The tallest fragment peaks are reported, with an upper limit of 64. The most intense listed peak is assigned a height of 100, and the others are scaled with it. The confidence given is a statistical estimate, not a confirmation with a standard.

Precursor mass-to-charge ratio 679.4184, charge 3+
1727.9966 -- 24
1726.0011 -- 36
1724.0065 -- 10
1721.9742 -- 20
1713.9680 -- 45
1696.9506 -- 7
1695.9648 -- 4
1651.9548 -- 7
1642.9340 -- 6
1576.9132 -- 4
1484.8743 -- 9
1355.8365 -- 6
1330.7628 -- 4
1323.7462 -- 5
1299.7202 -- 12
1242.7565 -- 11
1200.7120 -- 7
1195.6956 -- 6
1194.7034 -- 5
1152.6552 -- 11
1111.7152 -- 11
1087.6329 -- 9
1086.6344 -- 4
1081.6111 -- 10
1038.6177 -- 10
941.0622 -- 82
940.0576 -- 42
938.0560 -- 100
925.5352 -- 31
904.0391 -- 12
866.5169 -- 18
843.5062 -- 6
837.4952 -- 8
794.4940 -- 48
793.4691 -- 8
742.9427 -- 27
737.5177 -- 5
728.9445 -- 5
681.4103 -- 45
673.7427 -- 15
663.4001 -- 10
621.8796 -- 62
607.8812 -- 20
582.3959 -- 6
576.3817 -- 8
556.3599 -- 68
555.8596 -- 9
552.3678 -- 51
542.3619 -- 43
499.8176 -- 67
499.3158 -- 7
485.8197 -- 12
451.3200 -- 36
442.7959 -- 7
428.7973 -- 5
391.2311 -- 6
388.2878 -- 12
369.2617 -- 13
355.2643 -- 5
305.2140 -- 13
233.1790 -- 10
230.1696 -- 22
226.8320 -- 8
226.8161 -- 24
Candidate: (+304.21)-K(+304.21)FNLMLETK(+304.21)
Certainty: secure
Modifications: a TMTpro tag on the N-terminus, a TMTpro tag on K1 and a TMTpro tag on K9; Chemical formula: C75[13C]21H161N15[15N]6O23S; Error: +0.6 ppm; Cleavages seen: 8 of 8; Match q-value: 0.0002
Fragment matches: [(451.3200, "y1+"), (552.3678, "y2+"), (681.4103, "y3+"), (794.4940, "y4+"), (925.5352, "y5+"), (1038.6177, "y6+"), (1152.6552, "y7+"), (1299.7202, "y8+"), (737.5177, "b1+"), (369.2617, "b1++"), (442.7959, "b2++"), (499.8176, "b3++"), (1111.7152, "b4+"), (556.3599, "b4++"), (1242.7565, "b5+"), (621.8796, "b5++"), (1355.8365, "b6+"), (1484.8743, "b7+"), (742.9427, "b7++"), (793.4691, "b8++"), (663.4001, "y3-H2O+"), (673.7427, "precursor-NH3+++"), (305.2140, "whole tag")]

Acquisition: Protease used: trypsin. MS used: Orbitrap Fusion Lumos.